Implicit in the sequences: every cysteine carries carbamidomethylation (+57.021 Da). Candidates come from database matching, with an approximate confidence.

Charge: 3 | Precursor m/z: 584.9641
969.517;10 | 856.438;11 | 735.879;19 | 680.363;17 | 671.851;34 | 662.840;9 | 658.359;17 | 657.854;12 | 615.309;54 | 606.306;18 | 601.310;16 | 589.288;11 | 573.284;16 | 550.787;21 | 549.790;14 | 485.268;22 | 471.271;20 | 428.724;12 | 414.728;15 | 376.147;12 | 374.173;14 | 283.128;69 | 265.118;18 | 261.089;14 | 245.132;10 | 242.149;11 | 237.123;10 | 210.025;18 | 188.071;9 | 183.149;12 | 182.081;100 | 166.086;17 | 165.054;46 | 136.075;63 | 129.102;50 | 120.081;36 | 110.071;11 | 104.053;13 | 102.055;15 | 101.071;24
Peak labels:
182.081,y1 +Y
283.128,y2 +T
589.288,b5
856.438,b8 +GPI
428.724,b8++
485.268,b9++ +L
550.787,b10++ +M
615.309,b11++ +E
671.851,b12++ +L
735.879,b13++ +Q
265.118,y2-H2O
606.306,b11-H2O++
662.840,b12-H2O++
242.149,int LQ
245.132,int LM
261.089,int ME
374.173,int LME
101.071,Imm-Q
102.055,Imm-E
104.053,Imm-M
136.075,Imm-Y
Potential peptides:
1. CRSGKGPILMELQTY (0.99)
Molecular formula: C75H125N21O23S2; Precursor mass error: +0.3 ppm; Share of listed intensity explained: 61%; Residues the ladder does not order: C1-K5, G6-I8

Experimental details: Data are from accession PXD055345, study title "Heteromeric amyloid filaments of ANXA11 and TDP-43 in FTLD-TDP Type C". Material from Homo sapiens was analysed. Experimental condition: material: prefrontal cortex, sarkosyl-insoluble filament extract; clinical group: FTLD-TDP type C; extract: sarkosyl-insoluble, chymotrypsin digest; fraction: 1. The peptides come from proteins digested with chymotrypsin. The instrument in this experiment was Q Exactive Plus; ions were fragmented by HCD.